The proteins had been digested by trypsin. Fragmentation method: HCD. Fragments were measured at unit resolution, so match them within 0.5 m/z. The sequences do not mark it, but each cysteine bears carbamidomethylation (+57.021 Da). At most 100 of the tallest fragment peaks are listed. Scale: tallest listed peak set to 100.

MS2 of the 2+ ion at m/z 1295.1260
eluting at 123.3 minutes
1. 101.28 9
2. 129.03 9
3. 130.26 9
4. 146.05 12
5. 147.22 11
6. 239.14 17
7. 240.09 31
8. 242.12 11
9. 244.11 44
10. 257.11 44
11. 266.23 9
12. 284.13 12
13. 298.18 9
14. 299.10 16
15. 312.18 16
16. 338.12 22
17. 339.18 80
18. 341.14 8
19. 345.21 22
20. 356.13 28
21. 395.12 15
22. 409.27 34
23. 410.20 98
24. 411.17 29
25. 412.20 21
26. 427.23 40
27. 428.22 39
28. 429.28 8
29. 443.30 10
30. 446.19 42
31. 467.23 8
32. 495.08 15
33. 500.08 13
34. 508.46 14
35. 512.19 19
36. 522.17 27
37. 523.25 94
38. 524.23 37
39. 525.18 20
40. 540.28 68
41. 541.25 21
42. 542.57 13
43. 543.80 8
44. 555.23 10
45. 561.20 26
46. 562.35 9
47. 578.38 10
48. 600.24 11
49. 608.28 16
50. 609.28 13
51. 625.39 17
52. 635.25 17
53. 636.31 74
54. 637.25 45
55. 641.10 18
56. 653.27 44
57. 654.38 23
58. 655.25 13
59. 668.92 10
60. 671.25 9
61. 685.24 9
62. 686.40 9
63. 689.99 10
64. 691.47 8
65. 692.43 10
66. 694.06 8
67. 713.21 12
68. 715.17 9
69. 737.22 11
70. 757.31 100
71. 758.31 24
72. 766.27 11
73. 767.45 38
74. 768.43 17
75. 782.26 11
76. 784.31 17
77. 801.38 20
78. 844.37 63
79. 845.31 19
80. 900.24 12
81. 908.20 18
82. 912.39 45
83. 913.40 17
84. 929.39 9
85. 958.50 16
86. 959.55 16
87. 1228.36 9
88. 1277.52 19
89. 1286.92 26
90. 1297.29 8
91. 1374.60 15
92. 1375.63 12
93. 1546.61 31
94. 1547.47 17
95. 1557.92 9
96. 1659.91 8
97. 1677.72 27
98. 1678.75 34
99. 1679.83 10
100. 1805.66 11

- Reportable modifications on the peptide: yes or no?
  No modification to report.

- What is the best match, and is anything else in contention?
  QQVALLMQMTAEESANSPVDTTPK
Chance of being right: 99%
Alternative assignments: none

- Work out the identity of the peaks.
  y1-18 129.03; b2-18 239.14; b2-17 240.09; y2 244.11; b2 257.11; b3-18 338.12; b3-17 339.18; y3 345.21; b3 356.13; b4-17 410.20; b4-17 13C 411.17; b4 427.23; y4 446.19; a5 512.19; b5-18 522.17; b5-17 523.25; b5-17 13C 524.23; b5 540.28; b5 13C 541.25; y5 561.20; y5 13C 562.35; a6 625.39; b6-18 635.25; b6-17 636.31; b6 653.27; b6 13C 654.38; y7 757.31; y7 13C 758.31; b7-18 766.27; b7-17 767.45; b7-17 13C 768.43; b7 784.31; y8 844.37; y8 13C 845.31; b8 912.39; b8 13C 913.40; y9 958.50; y13 1374.60; y13 13C 1375.63; y15 1546.61; y15 13C 1547.47; y16 1677.72; y16 13C 1678.75; y17 1805.66

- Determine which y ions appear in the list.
  y2, y3, y4, y5, y7, y8, y9, y13, y15, y16 and y17.